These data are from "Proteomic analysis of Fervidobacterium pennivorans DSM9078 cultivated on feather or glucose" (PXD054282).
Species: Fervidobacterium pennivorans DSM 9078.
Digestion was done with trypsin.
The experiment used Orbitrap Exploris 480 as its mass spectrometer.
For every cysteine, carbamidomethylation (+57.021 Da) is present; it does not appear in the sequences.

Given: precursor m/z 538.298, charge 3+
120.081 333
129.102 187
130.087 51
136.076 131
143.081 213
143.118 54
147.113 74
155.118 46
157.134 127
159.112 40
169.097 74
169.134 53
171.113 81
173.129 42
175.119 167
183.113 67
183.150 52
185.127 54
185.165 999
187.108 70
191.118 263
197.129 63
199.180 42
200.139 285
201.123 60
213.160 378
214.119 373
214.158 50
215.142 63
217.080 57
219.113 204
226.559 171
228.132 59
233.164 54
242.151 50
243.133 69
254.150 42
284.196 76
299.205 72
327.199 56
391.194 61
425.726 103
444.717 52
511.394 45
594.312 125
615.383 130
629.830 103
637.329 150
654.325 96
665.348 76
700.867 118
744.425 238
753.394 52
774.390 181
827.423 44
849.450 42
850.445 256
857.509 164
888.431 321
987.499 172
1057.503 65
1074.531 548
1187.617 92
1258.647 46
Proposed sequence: LVAAAISVNHVFSER
Reliability: very strong
Theoretical neutral mass: 1611.8733 Da | Share of listed intensity explained: 62% | Backbone bonds with an ion: 11 of 14 | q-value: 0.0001 | From protein: Multidrug-efflux transporter (Ferpe_1446, H9UDC2) | Position in protein: 208-222 | Neutral mass: 1611.872 Da | Residues the ladder does not order: L1-V2, V11-F12, S13-E14
Peak identities: imm F 120.081, int(AA) 143.081, int(VA-CO) 143.118, int(AI-CO) 157.134, int(SV-CO) 159.112, int(SV-H2O) 169.097, int(VA) 171.113, int(IS-CO) 173.129, y1 175.119, int(IS-H2O) 183.113, int(AI) 185.127, a2 185.165, int(SV) 187.108, int(IS) 201.123, b2 213.160, int(VN) 214.119, int(SE) 217.080, int(VAA) 242.151, b3 284.196, y3 391.194, y7++ 444.717, y10++ 594.312, y11++ 629.830, y5 637.329, y12++ 665.348, y13++ 700.867, y6 774.390, y7 888.431, y8 987.499, y9-NH3 1057.503, y9 1074.531, y10 1187.617, y11 1258.647